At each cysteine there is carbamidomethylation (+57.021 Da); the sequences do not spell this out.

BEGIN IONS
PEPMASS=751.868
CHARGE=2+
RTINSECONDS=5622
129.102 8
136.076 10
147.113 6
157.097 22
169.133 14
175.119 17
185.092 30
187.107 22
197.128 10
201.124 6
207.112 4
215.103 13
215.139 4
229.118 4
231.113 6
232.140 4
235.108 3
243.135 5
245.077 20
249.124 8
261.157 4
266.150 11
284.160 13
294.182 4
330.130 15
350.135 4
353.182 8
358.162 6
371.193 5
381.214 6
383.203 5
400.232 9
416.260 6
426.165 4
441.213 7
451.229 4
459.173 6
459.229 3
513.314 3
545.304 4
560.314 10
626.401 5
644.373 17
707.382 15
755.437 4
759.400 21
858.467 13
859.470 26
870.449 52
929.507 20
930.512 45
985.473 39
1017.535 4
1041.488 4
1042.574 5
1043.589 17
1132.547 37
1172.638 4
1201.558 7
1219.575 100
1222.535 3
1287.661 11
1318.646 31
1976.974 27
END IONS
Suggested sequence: SPVSFDYFSQLGR
Confidence in the match: 99%
Other candidates: none in contention
Share of listed intensity explained: 55%
Measured neutral mass: 1501.721 Da
Order taken from the database: S1-P2, S9-L11
Assigned peaks: 136.076 is immonium Y; 157.097 is a2; 169.133 is int(PV-CO); 175.119 is y1; 185.092 is b2; 187.107 is int(VS); 197.128 is int(PV); 207.112 is int(SF-CO); 232.140 is y2; 235.108 is int(SF); 266.150 is b3-H2O; 284.160 is b3; 350.135 is int(SFD); 353.182 is b4-H2O; 371.193 is b4; 426.165 is int(FDY); 560.314 is y5; 707.382 is y6; 870.449 is y7; 985.473 is y8; 1132.547 is y9; 1201.558 is y10-H2O; 1219.575 is y10; 1318.646 is y11
Probably mixed in: EFPCRPGQTYFDELLPGAR (3+, m/z 751.70): 400.232 is y4; 513.314 is y5; 626.401 is y6; 755.437 is y7; 1017.535 is y9; 1976.974 is y17

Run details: Recorded for this sample: organism: Cuerna striata; material: spermatostyles (pooled from several males); extract: SDS-PAGE gel slice, in-gel tryptic digest; fraction: gel slice 3. The enzyme used for digestion was trypsin. The instrument used was Orbitrap Fusion Lumos.